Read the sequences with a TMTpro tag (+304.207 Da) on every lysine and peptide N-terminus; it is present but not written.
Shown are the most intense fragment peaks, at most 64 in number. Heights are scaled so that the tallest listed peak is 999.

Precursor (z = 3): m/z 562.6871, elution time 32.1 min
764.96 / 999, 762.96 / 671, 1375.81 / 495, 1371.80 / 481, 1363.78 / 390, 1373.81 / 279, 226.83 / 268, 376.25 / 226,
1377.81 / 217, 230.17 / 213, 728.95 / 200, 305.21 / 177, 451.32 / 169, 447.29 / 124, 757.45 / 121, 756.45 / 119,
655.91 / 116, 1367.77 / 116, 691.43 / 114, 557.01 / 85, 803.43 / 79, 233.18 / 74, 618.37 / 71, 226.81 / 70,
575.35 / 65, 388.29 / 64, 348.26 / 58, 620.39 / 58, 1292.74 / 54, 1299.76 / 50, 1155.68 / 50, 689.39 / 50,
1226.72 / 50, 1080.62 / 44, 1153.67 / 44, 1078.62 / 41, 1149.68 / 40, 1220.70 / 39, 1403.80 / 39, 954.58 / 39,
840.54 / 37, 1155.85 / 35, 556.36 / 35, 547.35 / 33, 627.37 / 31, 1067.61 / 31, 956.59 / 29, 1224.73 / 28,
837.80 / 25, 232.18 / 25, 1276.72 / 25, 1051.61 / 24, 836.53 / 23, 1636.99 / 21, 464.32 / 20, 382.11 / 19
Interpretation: AAQNNKK (secure)
Modifications: only the fixed ones | Formula: C55[13C]21H131N15[15N]6O20 | Error: -0.7 ppm | Share of listed intensity explained: 18% | Cleavages seen: 6 of 6 | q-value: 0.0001 | Source protein: Uncharacterized protein (Bd3460, Q6MHS9) | Taxon: Bdellovibrio bacteriovorus | Neutral mass: 1685.039 Da
Peak annotations:
mz,ion
305.21,cleaved tag
348.26,a_1
376.25,b_1
447.29,b_2
451.32,y_1
556.36,y_4^2+
557.01,parent-NH3^3+
575.35,b_3
618.37,b_6^2+
620.39,y_5^2+
655.91,y_6^2+
689.39,b_4
803.43,b_5

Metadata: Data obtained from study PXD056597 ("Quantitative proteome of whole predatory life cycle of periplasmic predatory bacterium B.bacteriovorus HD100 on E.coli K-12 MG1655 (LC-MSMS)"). Sample from Bdellovibrio bacteriovorus HD100. Cell pellets boiled in SDS/DTT, SP3 cleanup, trypsin digestion, TMTpro 18-plex labelling with pooled reference, high-pH reversed-phase prefractionation into 9 pools, nano-LC C18 DDA on Orbitrap with HCD. Recorded for this sample: strain: HD100 and K-12 MG1655; material: cell pellet; genotype: wild type; medium: Ca/HEPES buffer. The protease used was trypsin. Mass spectrometer used: Orbitrap Fusion Lumos.